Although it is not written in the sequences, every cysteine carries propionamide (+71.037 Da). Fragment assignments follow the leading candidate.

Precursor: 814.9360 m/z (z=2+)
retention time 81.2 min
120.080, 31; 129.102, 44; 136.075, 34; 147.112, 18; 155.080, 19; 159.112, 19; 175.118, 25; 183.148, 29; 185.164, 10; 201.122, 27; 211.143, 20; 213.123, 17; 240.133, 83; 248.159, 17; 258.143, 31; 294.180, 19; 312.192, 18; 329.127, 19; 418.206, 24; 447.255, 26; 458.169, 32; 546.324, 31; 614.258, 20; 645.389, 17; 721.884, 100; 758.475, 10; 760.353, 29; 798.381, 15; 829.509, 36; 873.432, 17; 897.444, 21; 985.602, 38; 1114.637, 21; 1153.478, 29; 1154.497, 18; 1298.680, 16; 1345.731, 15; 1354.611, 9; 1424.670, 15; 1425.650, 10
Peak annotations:
mz,ion
129.102,y1-18
147.112,y1
159.112,a2
248.159,y2
329.127,internal PGC
447.255,y4
458.169,internal PGCE
546.324,y5
614.258,internal PGCEGV
645.389,y6
721.884,y14^2
758.475,y7
829.509,y8
985.602,y10
1114.637,y11
1345.731,y13
Sequence: SVPGCEGVALVVAQTK (prob. 99%)
Modifications: only the fixed ones
Molecular formula: C70H121N19O23S
Calculated monoisotopic mass: 1627.8603 Da
Error: -1.8 ppm
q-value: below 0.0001
Protein: IgGFc-binding protein (FCGBP, Q9Y6R7)
Location: 350-365
Precursor neutral mass: 1627.857 Da
Order not shown by the fragments: S1-V2, G4-C5, G7-V8, A13-Q14

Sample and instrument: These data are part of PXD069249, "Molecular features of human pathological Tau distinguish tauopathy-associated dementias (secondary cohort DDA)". This one is from Homo sapiens. Sample conditions: material: brain tissue, Brodmann area 39; extract: sarkosyl-insoluble fraction; clinical group: corticobasal degeneration. The proteins were cleaved with trypsin. Setup: Q Exactive HF, HCD.